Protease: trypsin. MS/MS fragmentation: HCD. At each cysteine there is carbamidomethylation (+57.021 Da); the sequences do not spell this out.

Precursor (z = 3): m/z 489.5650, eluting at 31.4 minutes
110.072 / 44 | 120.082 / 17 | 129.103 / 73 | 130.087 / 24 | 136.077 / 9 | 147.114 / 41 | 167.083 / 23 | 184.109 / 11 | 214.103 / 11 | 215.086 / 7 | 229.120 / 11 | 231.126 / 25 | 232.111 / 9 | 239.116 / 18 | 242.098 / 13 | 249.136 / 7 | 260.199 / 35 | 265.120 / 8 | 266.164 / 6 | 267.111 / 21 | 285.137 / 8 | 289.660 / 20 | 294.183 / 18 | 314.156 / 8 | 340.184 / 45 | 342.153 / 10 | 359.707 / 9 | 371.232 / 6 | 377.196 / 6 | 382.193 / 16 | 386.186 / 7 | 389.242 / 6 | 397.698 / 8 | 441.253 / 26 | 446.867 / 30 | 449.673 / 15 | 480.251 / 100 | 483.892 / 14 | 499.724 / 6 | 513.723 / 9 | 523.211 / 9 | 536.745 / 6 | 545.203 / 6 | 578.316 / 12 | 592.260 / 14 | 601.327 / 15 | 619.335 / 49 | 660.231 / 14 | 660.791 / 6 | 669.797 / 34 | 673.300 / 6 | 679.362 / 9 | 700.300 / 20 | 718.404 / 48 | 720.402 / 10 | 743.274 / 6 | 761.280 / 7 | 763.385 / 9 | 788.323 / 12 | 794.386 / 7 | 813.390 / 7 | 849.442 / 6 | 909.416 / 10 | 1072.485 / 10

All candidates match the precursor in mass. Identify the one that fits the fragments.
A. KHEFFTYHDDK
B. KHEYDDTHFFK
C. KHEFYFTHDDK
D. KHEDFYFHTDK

Best fit: B
Number of matched b and y ions: 6 for A, 18 for B, 6 for C and 6 for D.

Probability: 99%
Peaks accounted for: immonium H (110.072) | immonium F (120.082) | y1-H2O (129.103) | y1-NH3 (130.087) | immonium Y (136.077) | y1 (147.114) | b2-NH3 (249.136) | b2 (266.164) | y4++ (289.660) | y2 (294.183) | y5++ (340.184) | b3-H2O (377.196) | int(THF) (386.186) | y6++ (397.698) | y3 (441.253) | y10+++ (446.867) | precursor-NH3+++ (483.892) | b8++ (513.723) | y8++ (536.745) | int(HEYD) (545.203) | y4 (578.316) | y9-H2O++ (592.260) | b10++ (660.791) | y10++ (669.797) | b5 (673.300) | y5 (679.362) | b6 (788.323) | y6 (794.386) | y7 (909.416) | y8 (1072.485)